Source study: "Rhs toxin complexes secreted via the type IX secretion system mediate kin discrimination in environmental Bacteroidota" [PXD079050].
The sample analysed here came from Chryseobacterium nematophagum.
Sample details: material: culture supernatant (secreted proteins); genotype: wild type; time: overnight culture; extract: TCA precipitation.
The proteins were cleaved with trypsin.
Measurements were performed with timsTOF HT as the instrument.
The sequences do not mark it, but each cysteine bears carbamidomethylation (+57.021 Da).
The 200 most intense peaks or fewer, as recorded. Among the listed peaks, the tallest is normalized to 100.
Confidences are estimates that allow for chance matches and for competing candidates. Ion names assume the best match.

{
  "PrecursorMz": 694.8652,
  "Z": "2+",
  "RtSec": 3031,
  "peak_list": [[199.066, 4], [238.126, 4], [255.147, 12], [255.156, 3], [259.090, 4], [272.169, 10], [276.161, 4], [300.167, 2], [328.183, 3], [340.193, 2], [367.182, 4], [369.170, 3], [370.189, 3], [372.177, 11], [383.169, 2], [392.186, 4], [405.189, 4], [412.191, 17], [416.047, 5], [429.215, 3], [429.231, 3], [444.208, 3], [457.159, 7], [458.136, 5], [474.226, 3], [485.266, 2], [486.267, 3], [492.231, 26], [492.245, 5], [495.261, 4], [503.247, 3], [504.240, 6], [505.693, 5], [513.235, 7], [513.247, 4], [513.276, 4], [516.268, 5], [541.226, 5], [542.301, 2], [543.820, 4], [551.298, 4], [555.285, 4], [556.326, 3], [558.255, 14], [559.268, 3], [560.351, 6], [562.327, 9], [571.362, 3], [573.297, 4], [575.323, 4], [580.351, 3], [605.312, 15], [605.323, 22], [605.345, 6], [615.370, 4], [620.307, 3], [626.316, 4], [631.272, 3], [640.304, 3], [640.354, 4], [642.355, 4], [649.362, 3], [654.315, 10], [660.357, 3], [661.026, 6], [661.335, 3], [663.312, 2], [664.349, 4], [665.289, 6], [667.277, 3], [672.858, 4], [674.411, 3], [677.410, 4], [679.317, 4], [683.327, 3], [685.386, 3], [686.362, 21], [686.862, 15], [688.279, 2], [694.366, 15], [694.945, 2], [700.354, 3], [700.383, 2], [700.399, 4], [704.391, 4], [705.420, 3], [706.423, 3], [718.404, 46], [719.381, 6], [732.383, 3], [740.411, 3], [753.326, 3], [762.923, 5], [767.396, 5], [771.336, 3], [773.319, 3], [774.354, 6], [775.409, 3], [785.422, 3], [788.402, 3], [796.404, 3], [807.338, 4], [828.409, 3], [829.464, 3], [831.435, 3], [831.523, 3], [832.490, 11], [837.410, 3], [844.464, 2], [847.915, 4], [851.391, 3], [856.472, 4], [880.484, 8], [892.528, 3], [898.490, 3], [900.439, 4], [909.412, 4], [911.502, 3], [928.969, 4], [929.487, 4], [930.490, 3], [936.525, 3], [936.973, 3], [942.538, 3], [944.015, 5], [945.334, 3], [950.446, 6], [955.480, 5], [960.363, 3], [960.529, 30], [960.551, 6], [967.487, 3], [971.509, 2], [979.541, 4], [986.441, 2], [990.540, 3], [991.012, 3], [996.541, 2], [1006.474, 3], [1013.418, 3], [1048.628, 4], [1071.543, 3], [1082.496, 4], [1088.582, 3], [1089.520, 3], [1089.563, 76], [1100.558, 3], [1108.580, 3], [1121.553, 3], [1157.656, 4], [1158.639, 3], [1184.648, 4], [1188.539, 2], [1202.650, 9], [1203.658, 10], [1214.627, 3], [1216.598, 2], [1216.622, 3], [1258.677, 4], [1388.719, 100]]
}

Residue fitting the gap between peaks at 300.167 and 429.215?
The separation is 129.048, consistent with glutamate (E) at residue mass 129.043.

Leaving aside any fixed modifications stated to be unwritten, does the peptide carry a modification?
Nope.

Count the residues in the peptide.
11 residues long.

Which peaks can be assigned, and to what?
* 300.167 = b2
* 372.177 = internal LEE
* 429.215 = b3
* 474.226 = y4-H2O
* 492.231 = y4
* 558.255 = b4
* 605.312 = y5
* 686.362 = precursor-NH3 2+
* 686.862 = precursor-NH3 2+ isotope
* 700.383 = y6-H2O
* 718.404 = y6
* 960.529 = y8
* 1071.543 = y9-H2O
* 1089.563 = y9
* 1184.648 = y10-H2O
* 1202.650 = y10
* 1203.658 = y10 isotope

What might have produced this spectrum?
WLEEIILSEEK
Confidence: firm